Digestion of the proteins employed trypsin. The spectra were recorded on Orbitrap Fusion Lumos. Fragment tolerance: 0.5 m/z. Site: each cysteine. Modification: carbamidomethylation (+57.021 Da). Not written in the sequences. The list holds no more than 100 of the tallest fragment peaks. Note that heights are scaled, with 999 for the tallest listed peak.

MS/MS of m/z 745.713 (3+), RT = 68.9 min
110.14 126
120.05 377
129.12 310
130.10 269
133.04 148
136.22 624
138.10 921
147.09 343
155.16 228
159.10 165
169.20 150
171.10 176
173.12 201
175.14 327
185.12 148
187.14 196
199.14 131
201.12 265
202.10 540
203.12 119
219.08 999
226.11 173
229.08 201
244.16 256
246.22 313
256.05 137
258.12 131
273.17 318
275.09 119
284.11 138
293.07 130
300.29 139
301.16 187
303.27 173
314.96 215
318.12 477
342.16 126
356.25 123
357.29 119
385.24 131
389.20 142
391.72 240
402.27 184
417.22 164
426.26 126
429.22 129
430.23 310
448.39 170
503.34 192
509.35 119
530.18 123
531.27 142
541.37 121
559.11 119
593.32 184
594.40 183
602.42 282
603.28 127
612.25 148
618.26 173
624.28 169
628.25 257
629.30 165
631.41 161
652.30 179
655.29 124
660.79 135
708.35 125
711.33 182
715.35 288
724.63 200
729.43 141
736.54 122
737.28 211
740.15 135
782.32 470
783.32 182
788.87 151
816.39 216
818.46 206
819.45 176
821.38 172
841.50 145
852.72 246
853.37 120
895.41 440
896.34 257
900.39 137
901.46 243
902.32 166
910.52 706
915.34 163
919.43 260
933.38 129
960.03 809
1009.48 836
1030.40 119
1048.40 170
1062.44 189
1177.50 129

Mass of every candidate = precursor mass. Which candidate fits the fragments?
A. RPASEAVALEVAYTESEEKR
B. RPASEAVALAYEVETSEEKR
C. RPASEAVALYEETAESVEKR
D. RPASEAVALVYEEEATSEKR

Candidate C. Matched ions (b and y): 13 for A, 11 for B, 20 for C and 12 for D.

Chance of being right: 99%
Peak identities:
136.22,immonium Y
782.32,b8+
895.41,b9+
175.14,y1+
129.12,a1+
919.43,y8+
896.34,b9+ isotope
901.46,y8-H2O+
391.72,b8++
818.46,y7+
783.32,b8+ isotope
711.33,b7+
618.26,y5+
226.11,a2+
303.27,y2+
448.39,b9++
1048.40,y9+
902.32,y8-H2O+ isotope
612.25,b6+
531.27,y4+
1177.50,y10+
356.25,b7++